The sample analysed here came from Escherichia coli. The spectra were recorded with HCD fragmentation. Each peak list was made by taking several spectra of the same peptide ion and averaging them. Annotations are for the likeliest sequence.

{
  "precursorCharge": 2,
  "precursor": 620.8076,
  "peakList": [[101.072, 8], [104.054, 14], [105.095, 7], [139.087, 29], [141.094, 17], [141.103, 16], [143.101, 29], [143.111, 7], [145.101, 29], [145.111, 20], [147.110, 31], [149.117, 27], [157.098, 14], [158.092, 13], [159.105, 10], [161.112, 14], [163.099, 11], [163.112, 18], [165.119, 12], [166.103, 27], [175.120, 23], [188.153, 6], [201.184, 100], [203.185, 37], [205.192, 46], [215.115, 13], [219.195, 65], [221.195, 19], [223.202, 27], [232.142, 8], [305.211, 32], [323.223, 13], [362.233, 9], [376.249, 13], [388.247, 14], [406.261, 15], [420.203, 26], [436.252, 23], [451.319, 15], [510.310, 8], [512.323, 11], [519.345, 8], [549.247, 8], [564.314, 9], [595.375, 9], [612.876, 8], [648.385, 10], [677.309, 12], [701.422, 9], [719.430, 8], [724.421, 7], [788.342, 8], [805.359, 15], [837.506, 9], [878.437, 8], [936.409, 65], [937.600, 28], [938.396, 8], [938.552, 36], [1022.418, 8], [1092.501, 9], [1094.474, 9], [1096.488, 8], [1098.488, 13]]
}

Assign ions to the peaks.
175.12: y1 +R, 232.14: y2 +G, 420.20: y4 +GM, 549.25: y5 +E, 677.31: y6 +Q, 805.36: y7 +Q, 436.25: b1 +(itraq8)-M, 564.31: b2 +Q, 878.44: b5 +QEG, 158.09: y1-17, 215.12: y2-17, 788.34: y7-17, 101.07: imm(Q), 104.05: imm(M), 305.21: cleaved tag

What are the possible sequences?
(itraq8)-MQQEGMGR
P(correct): 99%